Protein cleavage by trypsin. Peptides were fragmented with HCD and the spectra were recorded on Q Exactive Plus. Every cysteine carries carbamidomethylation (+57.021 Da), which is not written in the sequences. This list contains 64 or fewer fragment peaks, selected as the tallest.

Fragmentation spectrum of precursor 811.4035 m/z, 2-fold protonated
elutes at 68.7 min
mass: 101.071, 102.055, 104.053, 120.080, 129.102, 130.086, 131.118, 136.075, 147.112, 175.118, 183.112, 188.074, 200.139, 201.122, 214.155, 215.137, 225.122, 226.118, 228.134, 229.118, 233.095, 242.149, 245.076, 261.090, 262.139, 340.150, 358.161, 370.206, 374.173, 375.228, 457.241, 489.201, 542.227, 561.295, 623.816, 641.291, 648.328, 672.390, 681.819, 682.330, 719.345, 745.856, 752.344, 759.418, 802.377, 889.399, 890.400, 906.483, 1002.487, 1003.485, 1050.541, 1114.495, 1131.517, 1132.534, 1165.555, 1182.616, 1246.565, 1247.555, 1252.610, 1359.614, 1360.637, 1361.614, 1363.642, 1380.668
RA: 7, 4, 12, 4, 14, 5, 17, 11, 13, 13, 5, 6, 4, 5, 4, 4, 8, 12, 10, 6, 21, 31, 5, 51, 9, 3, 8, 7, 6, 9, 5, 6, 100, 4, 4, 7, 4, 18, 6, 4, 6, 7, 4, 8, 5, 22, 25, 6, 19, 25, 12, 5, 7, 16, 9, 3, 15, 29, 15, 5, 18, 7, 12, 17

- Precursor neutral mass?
  By the relation M = (m/z − 1.00728) × 2, M is 1620.792 Da.

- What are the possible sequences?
  LQQSDGSFSPSLIDK
Estimated confidence: 99%

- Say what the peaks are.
  147.112 (y1 +K), 262.139 (y2 +D), 375.228 (y3 +I), 672.390 (y6 +PSL), 759.418 (y7 +S), 906.483 (y8 +F), 1050.541 (y10 +GS), 1165.555 (y11 +D), 1252.610 (y12 +S), 1380.668 (y13 +Q), 242.149 (b2 +LQ), 370.206 (b3 +Q), 457.241 (b4 +S), 129.102 (y1-H2O), 130.086 (y1-NH3), 1363.642 (y13-NH3), 681.819 (y13-H2O^2), 682.330 (y13-NH3^2), 745.856 (y14-H2O^2), 225.122 (b2-NH3), 214.155 (a2), 101.071 (imm Q), 120.080 (imm F)

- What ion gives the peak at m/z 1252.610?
  m/z 1252.610 is due to y12, that is, the last 12 residues (SDGSFSPSLIDK), charge 1+.

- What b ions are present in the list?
  b2, b3 and b4.